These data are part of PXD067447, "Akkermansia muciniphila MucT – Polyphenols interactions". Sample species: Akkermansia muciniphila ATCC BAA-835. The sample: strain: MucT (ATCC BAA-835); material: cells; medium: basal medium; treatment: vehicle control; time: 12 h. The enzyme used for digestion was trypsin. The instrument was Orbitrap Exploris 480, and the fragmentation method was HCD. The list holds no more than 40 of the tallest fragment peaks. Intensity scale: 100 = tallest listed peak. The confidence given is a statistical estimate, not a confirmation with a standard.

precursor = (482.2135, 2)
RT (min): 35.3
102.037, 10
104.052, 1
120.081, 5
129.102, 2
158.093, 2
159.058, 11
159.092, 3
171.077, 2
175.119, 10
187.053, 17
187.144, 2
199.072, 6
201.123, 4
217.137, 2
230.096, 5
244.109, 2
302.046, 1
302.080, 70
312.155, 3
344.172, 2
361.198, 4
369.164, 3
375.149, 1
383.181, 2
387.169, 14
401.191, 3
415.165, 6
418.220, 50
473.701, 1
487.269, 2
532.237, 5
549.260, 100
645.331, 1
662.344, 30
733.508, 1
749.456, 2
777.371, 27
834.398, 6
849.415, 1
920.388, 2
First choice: (+26)-CGDIMGWR (prob. 0.90)
PTMs: an acetaldehyde adduct on the N-terminus
Calculated monoisotopic mass: 962.4102 Da
Precursor mass error: +2.3 ppm
Intensity explained: 89%
Backbone bonds with an ion: 7 of 7
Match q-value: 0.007
Organism: Akkermansia muciniphila
Peak assignments: a1 102.037, M immonium 104.052, y1-NH3 158.093, a2 159.058, W immonium 159.092, y1 175.119, b2 187.053, int GW 244.109, b3 302.080, y2-NH3 344.172, y2 361.198, int MGW 375.149, a4 387.169, y3-NH3 401.191, b4 415.165, y3 418.220, p-NH3++ 473.701, y4-NH3 532.237, y4 549.260, y5 662.344, y6 777.371, y7 834.398